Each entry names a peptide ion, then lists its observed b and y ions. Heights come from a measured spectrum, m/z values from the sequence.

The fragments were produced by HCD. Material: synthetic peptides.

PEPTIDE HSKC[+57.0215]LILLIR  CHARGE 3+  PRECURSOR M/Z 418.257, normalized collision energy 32
175.119 27 y1
177.100 1 b3²⁺
225.098 9 b2
257.116 8 b4²⁺
288.203 14 y2
313.658 12 b5²⁺
353.193 4 b3
370.200 4 b6²⁺
401.287 42 y3
513.224 4 b4
514.371 100 y4
626.308 14 b5
627.455 28 y5
739.392 4 b6
740.539 4 y6
900.570 3 y7

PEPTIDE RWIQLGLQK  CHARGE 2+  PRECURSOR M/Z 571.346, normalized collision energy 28
147.113 100 y1
275.171 25 y2
349.211 7 b5²⁺
377.722 21 b6²⁺
388.255 14 y3
434.264 5 b7²⁺
445.277 15 y4
456.272 11 b3
558.361 10 y5
584.330 22 b4
697.414 33 b5
754.436 60 b6
867.520 94 b7
995.578 79 b8

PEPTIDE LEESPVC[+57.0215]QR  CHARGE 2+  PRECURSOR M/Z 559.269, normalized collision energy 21
175.119 4 y1
243.134 94 b2
303.178 5 y2
330.168 14 y5²⁺
372.177 31 b3
373.684 5 y6²⁺
438.206 20 y7²⁺
459.209 30 b4
463.208 15 y3
502.727 9 y8²⁺
556.261 2 b5
562.277 4 y4
655.330 4 b6
659.329 82 y5
746.361 53 y6
815.360 2 b7
875.404 100 y7
943.419 2 b8
1004.447 8 y8

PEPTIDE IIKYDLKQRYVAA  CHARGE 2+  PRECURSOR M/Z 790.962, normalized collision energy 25
227.175 10 b2
355.270 7 b3
518.334 8 b4
579.325 7 y5
579.853 7 b9²⁺
613.830 6 y10²⁺
633.361 18 b5
661.385 18 b10²⁺
677.878 77 y11²⁺
707.383 21 y6
710.919 100 b11²⁺
734.420 12 y12²⁺
746.445 71 b6
835.478 13 y7
874.540 5 b7
948.562 18 y8
1063.589 17 y9
1226.653 29 y10
1354.748 11 y11

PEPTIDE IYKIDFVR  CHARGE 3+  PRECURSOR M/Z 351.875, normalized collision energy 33
175.119 22 y1
274.187 6 y2
389.235 9 y6²⁺
405.250 5 b3
421.256 47 y3
536.283 46 y4
649.367 100 y5
777.462 14 y6

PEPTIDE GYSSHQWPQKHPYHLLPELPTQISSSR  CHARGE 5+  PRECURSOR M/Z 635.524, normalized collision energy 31
175.119 6 y1
221.092 6 b2
262.151 4 y2
275.153 3 y5²⁺
349.183 16 y3
436.215 100 y4
438.233 16 y8²⁺
532.215 3 b5
549.299 71 y5
578.603 6 b14³⁺
616.297 16 b15³⁺
653.992 26 b16³⁺
677.358 32 y6
686.343 5 b17³⁺
717.339 4 b12²⁺
729.357 50 b18³⁺
767.052 15 b19³⁺
778.405 15 y7
798.871 4 b13²⁺
846.353 12 b7
867.400 10 b14²⁺
875.458 9 y8
923.942 17 b15²⁺
971.487 5 b25³⁺
980.484 58 b16²⁺
1093.532 20 b18²⁺
1150.074 16 b19²⁺

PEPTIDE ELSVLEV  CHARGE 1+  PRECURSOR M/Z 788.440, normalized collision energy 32
243.134 100 b2
247.129 9 y2
330.166 49 b3
360.213 18 y3
429.234 48 b4
542.318 11 b5

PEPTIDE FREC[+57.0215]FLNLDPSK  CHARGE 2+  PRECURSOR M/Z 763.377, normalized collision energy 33
147.113 13 y1
234.145 20 y2
304.177 2 b2
331.198 86 y3
433.219 1 b3
446.225 7 y4
484.226 2 b7²⁺
540.768 1 b8²⁺
559.309 2 y5
593.250 2 b4
673.352 2 y6
740.318 6 b5
853.403 9 b6
967.445 13 b7
1080.530 7 b8
1195.556 100 b9
1379.641 2 b11